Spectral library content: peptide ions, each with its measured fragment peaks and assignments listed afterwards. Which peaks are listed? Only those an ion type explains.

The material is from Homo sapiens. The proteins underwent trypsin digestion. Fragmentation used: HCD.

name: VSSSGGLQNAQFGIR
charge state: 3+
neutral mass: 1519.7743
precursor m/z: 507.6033
Mass         Abund        Annotation
120.082      12           imm(F)
143.119      9            internal GL-CO
158.093      8            y1-NH3
159.114      26           a2
171.114      6            internal GL
175.073      6            internal SS
175.121      25           y1
186.089      6            internal NA
187.109      25           b2
243.111      8            internal QN
288.206      6            y2
314.148      9            internal QNA
315.169      6            internal SGGL
345.227      55           y3
457.209      10           b6-H2O
492.297      100          y4
570.296      6            b7-H2O
588.303      8            b7
603.330      17           y5-NH3
620.356      82           y5
691.394      51           y6
716.360      8            b8
788.415      16           y7-NH3
805.437      75           y7
830.415      8            b9
916.471      16           y8-NH3
933.497      20           y8
Chance of being right: 99%